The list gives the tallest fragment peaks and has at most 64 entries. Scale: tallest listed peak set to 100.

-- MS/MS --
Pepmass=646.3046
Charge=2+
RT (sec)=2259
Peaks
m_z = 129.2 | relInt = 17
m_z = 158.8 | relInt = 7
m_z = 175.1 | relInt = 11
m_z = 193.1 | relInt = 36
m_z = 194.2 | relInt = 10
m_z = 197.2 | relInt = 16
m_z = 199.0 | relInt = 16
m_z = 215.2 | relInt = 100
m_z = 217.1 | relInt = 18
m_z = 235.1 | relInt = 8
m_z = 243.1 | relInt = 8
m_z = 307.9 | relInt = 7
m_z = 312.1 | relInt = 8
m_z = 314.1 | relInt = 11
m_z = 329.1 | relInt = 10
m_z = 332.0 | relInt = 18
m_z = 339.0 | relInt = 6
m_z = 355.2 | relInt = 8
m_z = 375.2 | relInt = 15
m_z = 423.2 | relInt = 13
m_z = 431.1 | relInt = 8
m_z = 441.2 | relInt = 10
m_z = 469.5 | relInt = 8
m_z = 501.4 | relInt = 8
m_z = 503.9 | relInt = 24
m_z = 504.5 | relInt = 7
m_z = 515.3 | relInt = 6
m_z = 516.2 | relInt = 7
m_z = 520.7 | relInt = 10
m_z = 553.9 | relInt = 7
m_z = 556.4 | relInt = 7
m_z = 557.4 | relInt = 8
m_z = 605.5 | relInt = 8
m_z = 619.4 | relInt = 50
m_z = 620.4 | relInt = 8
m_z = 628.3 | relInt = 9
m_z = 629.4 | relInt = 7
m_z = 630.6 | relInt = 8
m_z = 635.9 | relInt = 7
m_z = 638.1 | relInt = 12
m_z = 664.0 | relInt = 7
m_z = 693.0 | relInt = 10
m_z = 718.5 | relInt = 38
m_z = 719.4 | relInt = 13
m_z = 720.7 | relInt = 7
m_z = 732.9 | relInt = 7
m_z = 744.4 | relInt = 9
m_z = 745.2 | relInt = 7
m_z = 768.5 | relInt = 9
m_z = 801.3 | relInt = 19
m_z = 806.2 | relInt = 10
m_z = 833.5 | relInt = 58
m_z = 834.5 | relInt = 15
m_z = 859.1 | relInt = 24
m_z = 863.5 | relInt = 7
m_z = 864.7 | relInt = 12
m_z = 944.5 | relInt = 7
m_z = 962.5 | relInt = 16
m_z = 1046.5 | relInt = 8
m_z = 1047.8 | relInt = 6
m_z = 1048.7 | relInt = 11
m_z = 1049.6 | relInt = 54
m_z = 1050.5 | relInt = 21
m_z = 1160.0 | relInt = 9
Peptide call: EISEDVDETVR
Confidence in the match: 99%
PTMs: none
Formula: C52H86N14O24
Bonds covered: 8 of 10
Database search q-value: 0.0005
Protein match: Histidinol dehydrogenase (hisD, A0AAX3WNW1)
Location: 24-34
Observed mass: 1290.595 Da
Residues the ladder does not order: E1-I2, T9-V10
Assigned peaks: y1 175.1, y3 375.2, y4 504.5, y5 619.4, y6 718.5, y7 833.5, y8 962.5, y9 1049.6, b2 243.1, y8-H2O 944.5, b3-H2O 312.1, b4-H2O 441.2, b5-H2O 556.4, a2 215.2, y5 13C 620.4, y6 13C 719.4, y7 13C 834.5, y9 13C 1050.5

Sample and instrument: The biological material was derived from Methylorubrum extorquens PA1. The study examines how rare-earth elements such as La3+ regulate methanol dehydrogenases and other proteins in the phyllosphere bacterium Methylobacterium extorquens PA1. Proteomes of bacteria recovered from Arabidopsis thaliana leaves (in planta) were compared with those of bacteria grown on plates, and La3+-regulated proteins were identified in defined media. Sample details: strain: PA1; material: bacterial cells; setting: in planta (Arabidopsis thaliana phyllosphere). The digestion used trypsin. Instrument: Orbitrap Fusion (fragmentation by HCD). The fragment scans are low resolution (about ±0.5 m/z).